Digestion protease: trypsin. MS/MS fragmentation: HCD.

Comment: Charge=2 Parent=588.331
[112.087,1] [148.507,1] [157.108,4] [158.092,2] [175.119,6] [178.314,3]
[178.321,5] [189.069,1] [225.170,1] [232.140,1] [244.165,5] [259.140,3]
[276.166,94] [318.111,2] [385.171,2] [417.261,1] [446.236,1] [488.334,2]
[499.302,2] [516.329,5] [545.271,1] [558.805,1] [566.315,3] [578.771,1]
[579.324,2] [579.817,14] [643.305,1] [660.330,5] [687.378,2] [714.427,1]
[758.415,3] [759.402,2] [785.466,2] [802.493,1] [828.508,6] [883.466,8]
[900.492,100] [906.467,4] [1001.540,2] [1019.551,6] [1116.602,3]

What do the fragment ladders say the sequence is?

Precursor m/z = 588.331, charge = 2+, neutral mass = 1174.647 Da.

From the C-terminus, the y series, with water plus one proton (19.018) as its origin:
y1 175.119: +156.101 = R
y2 276.166: +101.047 = T
y ion 660.330: +384.164 = an unresolved gap
y ion 759.402: +99.072 = V
y ion 906.467: +147.065 = F
y ion 1019.551: +113.084 = L/I
Going from the last y ion to the whole peptide (MH+): 156.10 = R

b-ion ladder, read starting at the N-terminus, from a single proton (1.007):
b ion 417.261: +416.254 = an unresolved gap
b ion 516.329: +99.068 = V
b ion 714.427: +198.098 = a gap (could be P + T, in either order)
b ion 785.466: +71.039 = A
b ion 900.492: +115.026 = D
b ion 1001.540: +101.048 = T
Mass difference, last b ion to MH+ minus H2O: 156.10 = R

These steps get as far as RLFV(198.098 Da)ADTR, leaving the gaps open. Read L as L or I.

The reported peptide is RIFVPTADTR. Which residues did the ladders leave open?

PT weighs 198.100, for the gap of 198.098.
Whole peptide: calculated 1174.646 Da, measured 1174.647.

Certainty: high
Fragment assignments: 175.119 y1; 276.166 y2; 660.330 y6; 759.402 y7; 906.467 y8; 1019.551 y9; 417.261 b3; 516.329 b4; 714.427 b6; 785.466 b7; 900.492 b8; 1001.540 b9; 157.108 y1-H2O; 158.092 y1-NH3; 259.140 y2-NH3; 545.271 y5-H2O; 643.305 y6-NH3; 499.302 b4-NH3; 883.466 b8-NH3; 488.334 a4; 579.324 p-H2O++; 579.817 p-NH3++; 385.171 PTAD internal; 112.087 immonium R-NH3